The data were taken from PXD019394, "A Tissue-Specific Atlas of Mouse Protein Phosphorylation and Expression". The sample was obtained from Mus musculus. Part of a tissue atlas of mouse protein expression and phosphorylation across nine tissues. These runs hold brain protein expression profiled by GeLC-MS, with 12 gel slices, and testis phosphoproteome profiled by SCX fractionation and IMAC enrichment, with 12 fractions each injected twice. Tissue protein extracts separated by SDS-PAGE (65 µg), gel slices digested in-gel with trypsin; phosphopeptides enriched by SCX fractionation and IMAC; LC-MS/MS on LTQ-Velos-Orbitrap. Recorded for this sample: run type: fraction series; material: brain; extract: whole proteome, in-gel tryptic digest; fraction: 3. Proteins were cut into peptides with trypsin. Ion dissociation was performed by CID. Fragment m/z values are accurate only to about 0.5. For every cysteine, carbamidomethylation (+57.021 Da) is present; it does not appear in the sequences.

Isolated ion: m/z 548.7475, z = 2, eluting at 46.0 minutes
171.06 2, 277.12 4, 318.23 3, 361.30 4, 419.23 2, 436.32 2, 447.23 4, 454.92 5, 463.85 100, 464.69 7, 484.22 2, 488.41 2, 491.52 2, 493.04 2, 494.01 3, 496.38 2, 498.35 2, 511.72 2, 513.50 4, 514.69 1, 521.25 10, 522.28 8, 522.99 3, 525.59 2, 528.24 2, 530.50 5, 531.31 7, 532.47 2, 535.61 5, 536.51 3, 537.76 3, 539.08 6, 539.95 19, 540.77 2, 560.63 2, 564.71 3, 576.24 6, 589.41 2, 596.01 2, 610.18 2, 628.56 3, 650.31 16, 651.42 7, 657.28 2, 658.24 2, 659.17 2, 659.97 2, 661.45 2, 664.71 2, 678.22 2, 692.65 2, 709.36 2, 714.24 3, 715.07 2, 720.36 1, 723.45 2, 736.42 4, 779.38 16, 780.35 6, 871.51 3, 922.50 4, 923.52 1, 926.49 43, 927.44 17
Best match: AVFEECWR
Probability correct: 99%
Next best: n/a
Molecular formula: C49H69N13O14S
Calculated monoisotopic mass: 1095.4808 Da
Error: -0.3 ppm
Bond coverage: 6 of 7
Protein match: Alsin (Als2, Q920R0)
Residues: 1289-1296
Organism: Mus musculus
Observed mass: 1095.480 Da
Matched peaks:
171.06 2 ?, 277.12 4 ?, 318.23 3 b3, 361.30 4 y2, 419.23 2 ?, 436.32 2 ?, 447.23 4 b4, 454.92 5 ?, 463.85 100 y6²⁺, 464.69 7 ?, 484.22 2 ?, 488.41 2 ?, 491.52 2 ?, 493.04 2 ?, 494.01 3 ?, 496.38 2 ?, 498.35 2 ?, 511.72 2 ?, 513.50 4 ?, 514.69 1 ?, 521.25 10 y3, 522.28 8 ?, 522.99 3 ?, 525.59 2 ?, 528.24 2 ?, 530.50 5 ?, 531.31 7 ?, 532.47 2 ?, 535.61 5 ?, 536.51 3 ?, 537.76 3 ?, 539.08 6 ?, 539.95 19 prec-H2O²⁺, 540.77 2 ?, 560.63 2 ?, 564.71 3 ?, 576.24 6 b5, 589.41 2 ?, 596.01 2 ?, 610.18 2 ?, 628.56 3 ?, 650.31 16 y4, 651.42 7 y4 iso1, 657.28 2 ?, 658.24 2 ?, 659.17 2 ?, 659.97 2 ?, 661.45 2 ?, 664.71 2 ?, 678.22 2 ?, 692.65 2 ?, 709.36 2 ?, 714.24 3 ?, 715.07 2 ?, 720.36 1 ?, 723.45 2 ?, 736.42 4 b6, 779.38 16 y5, 780.35 6 y5 iso1, 871.51 3 ?, 922.50 4 b7, 923.52 1 b7 iso1, 926.49 43 y6, 927.44 17 y6 iso1